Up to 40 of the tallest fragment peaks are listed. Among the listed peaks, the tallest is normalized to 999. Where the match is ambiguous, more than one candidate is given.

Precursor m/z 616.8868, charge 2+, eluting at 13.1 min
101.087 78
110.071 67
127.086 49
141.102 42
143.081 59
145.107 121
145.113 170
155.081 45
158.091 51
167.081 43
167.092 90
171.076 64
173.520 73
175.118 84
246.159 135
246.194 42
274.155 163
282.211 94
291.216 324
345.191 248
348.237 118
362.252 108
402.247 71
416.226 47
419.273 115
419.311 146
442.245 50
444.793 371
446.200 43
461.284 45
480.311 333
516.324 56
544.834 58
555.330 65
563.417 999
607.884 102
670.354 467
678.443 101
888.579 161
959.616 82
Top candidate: [+144.1021]-EAPIDK[+144.1021]K[+144.1021]
Confidence: 99%
Modified residues: an iTRAQ 4-plex tag on the N-terminus, an iTRAQ 4-plex tag on K6 and an iTRAQ 4-plex tag on K7 | Elemental formula: C47[13C]9H97N12[15N]3O15 | Theoretical neutral mass: 1231.7502 Da | Mass error: +7.2 ppm | Share of listed intensity explained: 65% | Measured neutral mass: 1231.759 Da
Fragment assignments: [(291.216, "y1"), (563.417, "y2"), (678.443, "y3"), (888.579, "y5"), (444.793, "y5^2"), (959.616, "y6"), (480.311, "y6^2"), (274.155, "b1"), (345.191, "b2"), (442.245, "b3"), (555.330, "b4"), (670.354, "b5"), (246.159, "a1"), (607.884, "precursor-18^2")]

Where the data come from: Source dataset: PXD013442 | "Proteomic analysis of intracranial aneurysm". Organism of origin: Homo sapiens. The protein sample was treated with trypsin for digestion. Instrument: LTQ Orbitrap (fragmentation by HCD).